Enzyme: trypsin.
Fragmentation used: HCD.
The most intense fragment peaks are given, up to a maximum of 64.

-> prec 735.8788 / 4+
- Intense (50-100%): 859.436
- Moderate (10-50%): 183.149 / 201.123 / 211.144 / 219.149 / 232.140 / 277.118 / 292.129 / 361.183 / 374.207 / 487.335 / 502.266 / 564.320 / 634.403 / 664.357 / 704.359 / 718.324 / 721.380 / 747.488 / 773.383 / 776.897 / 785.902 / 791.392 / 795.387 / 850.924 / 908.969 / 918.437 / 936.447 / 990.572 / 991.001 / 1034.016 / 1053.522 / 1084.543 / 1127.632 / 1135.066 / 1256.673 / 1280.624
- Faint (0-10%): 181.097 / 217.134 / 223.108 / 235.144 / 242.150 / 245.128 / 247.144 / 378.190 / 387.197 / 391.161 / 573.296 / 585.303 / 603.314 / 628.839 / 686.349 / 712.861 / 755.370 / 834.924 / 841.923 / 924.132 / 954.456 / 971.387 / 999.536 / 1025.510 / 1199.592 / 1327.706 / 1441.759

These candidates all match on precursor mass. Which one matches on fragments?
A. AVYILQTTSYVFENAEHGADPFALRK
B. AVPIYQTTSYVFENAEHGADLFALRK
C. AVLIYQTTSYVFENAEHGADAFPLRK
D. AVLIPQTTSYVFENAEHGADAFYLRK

The answer is AVPIYQTTSYVFENAEHGADLFALRK, option B.

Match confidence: secure
Interpreted peaks: y4 (487.335), y5 (634.403), y6 (747.488), y9 (990.572), y10 (1127.632), y10(2+) (564.320), y11 (1256.673), y11(2+) (628.839), y12 (1327.706), y12(2+) (664.357), y13 (1441.759), y13(2+) (721.380), y14(2+) (785.902), y15(2+) (859.436), y15(3+) (573.296), y16(2+) (908.969), y18(2+) (1034.016), y19(2+) (1084.543), y20(2+) (1135.066), y22(2+) (1280.624), y24(3+) (924.132), y13-17(2+) (712.861), y14-18(2+) (776.897), y15-17(2+) (850.924), y18-17(2+) (1025.510), internal PI-28 (183.149), internal PI (211.144), internal VF-28 (219.149), internal VF (247.144), internal FE (277.118), internal YQ (292.129), internal PIY (374.207), internal FEN (391.161), internal PIYQ (502.266), internal PIYQT (603.314), internal PIYQTT (704.359)